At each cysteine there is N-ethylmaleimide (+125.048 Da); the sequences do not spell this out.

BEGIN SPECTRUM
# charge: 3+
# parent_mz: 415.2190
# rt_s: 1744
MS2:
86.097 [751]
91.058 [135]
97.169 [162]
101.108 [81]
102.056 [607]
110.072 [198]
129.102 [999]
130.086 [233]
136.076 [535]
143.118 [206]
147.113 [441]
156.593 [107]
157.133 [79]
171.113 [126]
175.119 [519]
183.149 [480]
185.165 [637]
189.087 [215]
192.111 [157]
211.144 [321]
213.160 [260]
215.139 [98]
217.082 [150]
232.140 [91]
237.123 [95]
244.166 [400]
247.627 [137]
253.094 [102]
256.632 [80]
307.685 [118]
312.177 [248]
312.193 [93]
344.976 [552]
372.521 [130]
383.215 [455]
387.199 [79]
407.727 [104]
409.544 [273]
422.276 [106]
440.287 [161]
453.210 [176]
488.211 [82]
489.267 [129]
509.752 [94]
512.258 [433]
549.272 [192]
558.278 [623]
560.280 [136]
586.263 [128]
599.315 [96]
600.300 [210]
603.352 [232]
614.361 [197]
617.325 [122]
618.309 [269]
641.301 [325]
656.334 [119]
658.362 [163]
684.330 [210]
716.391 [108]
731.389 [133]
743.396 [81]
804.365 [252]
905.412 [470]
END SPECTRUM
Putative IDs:
  KPLTYEEAHR (confidence 99%)
Molecular formula: C55H86N16O17
Share of listed intensity explained: 53%
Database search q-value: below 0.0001
Species: Drosophila melanogaster
Observed mass: 1242.635 Da
Order taken from the database: none
Labelled peaks:
86.097 Imm-L/I
558.278 y9^2
102.056 Imm-E
136.076 Imm-Y
175.119 y1
183.149 int. PL-28
905.412 y7
383.215 y3
512.258 y4
641.301 y5
211.144 int. PL
409.544 precursor-17^3
804.365 y6
312.177 y2
603.352 b5
110.072 Imm-H
549.272 y9-18^2
453.210 y7^2
440.287 b4
192.111 y3^2
247.627 y4-18^2
372.521 y9^3
156.593 y2^2
422.276 b4-18
215.139 int. LT
509.752 y8^2
312.193 int. PLT
101.108 a1
256.632 y4^2

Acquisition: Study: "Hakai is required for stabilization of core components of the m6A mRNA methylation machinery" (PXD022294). Sample from Drosophila melanogaster. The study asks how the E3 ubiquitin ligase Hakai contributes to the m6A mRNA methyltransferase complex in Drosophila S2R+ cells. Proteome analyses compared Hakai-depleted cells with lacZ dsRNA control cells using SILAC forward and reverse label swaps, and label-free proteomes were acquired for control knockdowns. enzyme=trypsin. The mass spectrometer used was Q Exactive Plus, with HCD as the fragmentation method.